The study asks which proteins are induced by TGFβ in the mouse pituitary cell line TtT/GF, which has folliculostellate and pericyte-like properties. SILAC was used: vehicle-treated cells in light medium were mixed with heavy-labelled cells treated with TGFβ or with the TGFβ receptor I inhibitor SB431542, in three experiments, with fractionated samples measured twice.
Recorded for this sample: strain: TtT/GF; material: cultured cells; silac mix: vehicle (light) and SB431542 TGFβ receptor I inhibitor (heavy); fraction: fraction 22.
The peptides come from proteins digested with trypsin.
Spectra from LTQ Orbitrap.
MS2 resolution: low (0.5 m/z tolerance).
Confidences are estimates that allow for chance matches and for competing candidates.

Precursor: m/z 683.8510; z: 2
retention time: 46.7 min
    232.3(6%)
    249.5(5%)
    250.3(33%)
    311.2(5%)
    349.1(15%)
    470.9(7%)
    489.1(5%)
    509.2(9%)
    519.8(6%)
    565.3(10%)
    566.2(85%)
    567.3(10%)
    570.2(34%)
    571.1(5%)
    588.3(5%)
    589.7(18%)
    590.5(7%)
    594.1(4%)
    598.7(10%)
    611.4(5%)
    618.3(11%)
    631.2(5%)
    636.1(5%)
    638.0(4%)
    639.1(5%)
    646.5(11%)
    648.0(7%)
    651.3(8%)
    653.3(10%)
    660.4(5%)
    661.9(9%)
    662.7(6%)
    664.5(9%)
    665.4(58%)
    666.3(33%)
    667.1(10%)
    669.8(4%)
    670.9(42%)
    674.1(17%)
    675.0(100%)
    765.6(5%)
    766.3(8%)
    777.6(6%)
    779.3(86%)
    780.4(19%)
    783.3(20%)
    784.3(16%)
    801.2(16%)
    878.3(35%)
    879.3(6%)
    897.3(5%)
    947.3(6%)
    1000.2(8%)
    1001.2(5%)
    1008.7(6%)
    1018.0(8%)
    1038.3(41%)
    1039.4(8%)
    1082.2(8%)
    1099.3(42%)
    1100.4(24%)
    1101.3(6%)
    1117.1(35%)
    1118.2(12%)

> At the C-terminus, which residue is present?
Lysine (K).

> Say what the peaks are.
349.1 → y3
509.2 → y4
566.2 → y5
665.4 → y6
779.3 → y7
878.3 → y8
1038.3 → y9
519.8 → y9 2+
570.2 → y10 2+
598.7 → y11 2+
489.1 → b5
801.2 → b8
589.7 → y11-H2O 2+
618.3 → y12-H2O 2+
783.3 → b8-H2O
675.0 → prec-H2O 2+
567.3 → y5 isotope
666.3 → y6 isotope
780.4 → y7 isotope
879.3 → y8 isotope
1039.4 → y9 isotope

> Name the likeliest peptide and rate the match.
LGGTC[+57.0215]VNVGC[+57.0215]VPK[+6.0201] 99%

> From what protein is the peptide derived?
Glutathione reductase, mitochondrial (Gsr, P47791), residues 76 to 88.

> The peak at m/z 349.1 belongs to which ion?
The peak at m/z 349.1 is assigned to y3, which represents the last 3 residues (VPK), charge 1+.